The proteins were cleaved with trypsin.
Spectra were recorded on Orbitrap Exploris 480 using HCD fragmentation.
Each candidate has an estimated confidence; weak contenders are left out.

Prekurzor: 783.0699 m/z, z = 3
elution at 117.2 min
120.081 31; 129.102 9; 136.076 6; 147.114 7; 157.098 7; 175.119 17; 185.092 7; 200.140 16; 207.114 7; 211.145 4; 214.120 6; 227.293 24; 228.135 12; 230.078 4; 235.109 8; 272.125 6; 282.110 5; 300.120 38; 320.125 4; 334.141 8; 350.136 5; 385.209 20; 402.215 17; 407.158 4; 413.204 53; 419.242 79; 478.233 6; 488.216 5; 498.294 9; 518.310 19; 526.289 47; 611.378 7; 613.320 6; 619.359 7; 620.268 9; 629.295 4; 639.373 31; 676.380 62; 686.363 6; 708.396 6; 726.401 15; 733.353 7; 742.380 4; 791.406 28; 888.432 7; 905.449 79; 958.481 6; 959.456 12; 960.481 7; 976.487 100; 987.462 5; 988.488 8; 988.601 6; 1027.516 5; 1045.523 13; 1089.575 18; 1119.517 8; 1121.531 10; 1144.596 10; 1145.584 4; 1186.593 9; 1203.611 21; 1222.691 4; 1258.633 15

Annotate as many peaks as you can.
immonium F = 120.081 | a2 = 157.098 | y1 = 175.119 | b2 = 185.092 | int. NI-CO = 200.140 | int. SF-CO = 207.114 | int. VN = 214.120 | int. NI = 228.135 | int. ND = 230.078 | int. SF = 235.109 | a3 = 272.125 | b3-H2O = 282.110 | b3 = 300.120 | int. FDG = 320.125 | int. SFD = 350.136 | a4 = 385.209 | y3-NH3 = 402.215 | int. SFDG = 407.158 | b4 = 413.204 | y3 = 419.242 | a5 = 498.294 | y4 = 518.310 | b5 = 526.289 | a6 = 611.378 | y5 = 619.359 | b6 = 639.373 | y6 = 676.380 | b7-H2O = 708.396 | b7 = 726.401 | y7 = 791.406 | y8 = 905.449 | y9-H2O = 958.481 | y9-NH3 = 959.456 | y9 = 976.487 | b10-H2O = 1027.516 | b10 = 1045.523 | y10 = 1089.575 | b11 = 1144.596 | y11-NH3 = 1186.593 | y11 = 1203.611 | b12 = 1258.633

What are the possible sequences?
PSDIILSFDGVNIANDGTVPFR (99%)

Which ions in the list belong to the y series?
y1, y3, y4, y5, y6, y7, y8, y9, y10 and y11.

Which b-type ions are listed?
b2, b3, b4, b5, b6, b7, b10, b11 and b12.